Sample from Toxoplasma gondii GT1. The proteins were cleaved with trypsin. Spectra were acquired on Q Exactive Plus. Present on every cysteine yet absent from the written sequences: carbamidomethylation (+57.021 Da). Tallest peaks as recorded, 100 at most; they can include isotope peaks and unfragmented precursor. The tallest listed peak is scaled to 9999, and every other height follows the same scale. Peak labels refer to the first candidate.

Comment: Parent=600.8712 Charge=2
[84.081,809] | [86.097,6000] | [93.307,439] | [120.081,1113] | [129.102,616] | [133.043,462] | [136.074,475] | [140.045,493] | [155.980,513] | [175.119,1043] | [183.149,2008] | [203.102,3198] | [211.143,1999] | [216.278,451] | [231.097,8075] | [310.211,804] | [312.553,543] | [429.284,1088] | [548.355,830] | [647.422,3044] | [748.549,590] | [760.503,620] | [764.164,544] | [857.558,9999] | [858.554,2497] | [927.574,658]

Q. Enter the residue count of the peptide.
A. The peptide has 10 residues.

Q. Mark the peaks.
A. 86.097 Imm-L/I; 120.081 Imm-F; 175.119 y1; 183.149 int(IP-28); 203.102 a2; 211.143 int(IP); 231.097 b2; 310.211 int(PIV); 429.284 y7^2; 548.355 y4; 647.422 y5; 760.503 y6; 857.558 y7; 858.554 y7 iso1

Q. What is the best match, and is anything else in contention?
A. TEIPIVILFR, 99%

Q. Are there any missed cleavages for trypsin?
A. No, none.